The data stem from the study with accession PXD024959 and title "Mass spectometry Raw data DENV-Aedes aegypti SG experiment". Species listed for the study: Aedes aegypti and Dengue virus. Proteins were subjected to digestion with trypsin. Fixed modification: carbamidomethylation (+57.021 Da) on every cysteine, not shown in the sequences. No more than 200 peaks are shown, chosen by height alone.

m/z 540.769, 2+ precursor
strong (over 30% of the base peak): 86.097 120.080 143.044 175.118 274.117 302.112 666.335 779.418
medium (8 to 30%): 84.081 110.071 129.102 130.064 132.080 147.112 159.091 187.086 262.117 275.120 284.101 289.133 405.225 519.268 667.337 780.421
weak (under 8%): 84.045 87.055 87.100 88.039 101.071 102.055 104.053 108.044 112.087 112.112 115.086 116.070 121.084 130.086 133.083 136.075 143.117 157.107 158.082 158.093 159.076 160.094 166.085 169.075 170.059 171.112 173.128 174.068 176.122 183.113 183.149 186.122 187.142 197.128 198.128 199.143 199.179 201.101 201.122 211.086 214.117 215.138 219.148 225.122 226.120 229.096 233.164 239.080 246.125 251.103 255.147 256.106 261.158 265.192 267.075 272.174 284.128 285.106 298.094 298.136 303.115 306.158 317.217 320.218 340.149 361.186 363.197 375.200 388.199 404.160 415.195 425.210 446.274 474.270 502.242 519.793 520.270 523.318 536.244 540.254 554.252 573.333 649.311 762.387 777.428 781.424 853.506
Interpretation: DWLFNVMR (confident, 99%)
Intensity explained: 71%
Bonds covered: 6 of 7
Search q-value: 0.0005
Interpreted peaks: 86.097 = immonium L/I, 87.055 = immonium N, 87.100 = immonium L/I M+1, 88.039 = a1, 104.053 = immonium M, 112.087 = immonium R-NH3, 120.080 = immonium F, 121.084 = immonium F M+1, 157.107 = y1-H2O, 158.093 = y1-NH3, 159.091 = immonium W, 160.094 = immonium W M+1, 175.118 = y1, 176.122 = y1 M+1, 186.122 = internal NV-CO, 214.117 = internal NV, 233.164 = internal LF-CO, 261.158 = internal LF, 262.117 = internal FN, 274.117 = a2, 275.120 = a2 M+1, 284.101 = b2-H2O, 285.106 = b2-H2O M+1, 289.133 = y2-NH3, 302.112 = b2, 303.115 = b2 M+1, 306.158 = y2, 361.186 = internal FNV, 375.200 = internal LFN, 388.199 = y3-NH3, 405.225 = y3, 415.195 = b3, 474.270 = internal LFNV, 502.242 = y4-NH3, 519.268 = y4, 520.270 = y4 M+1, 649.311 = y5-NH3, 666.335 = y5, 667.337 = y5 M+1, 762.387 = y6-NH3, 779.418 = y6, 780.421 = y6 M+1, 781.424 = y6 M+2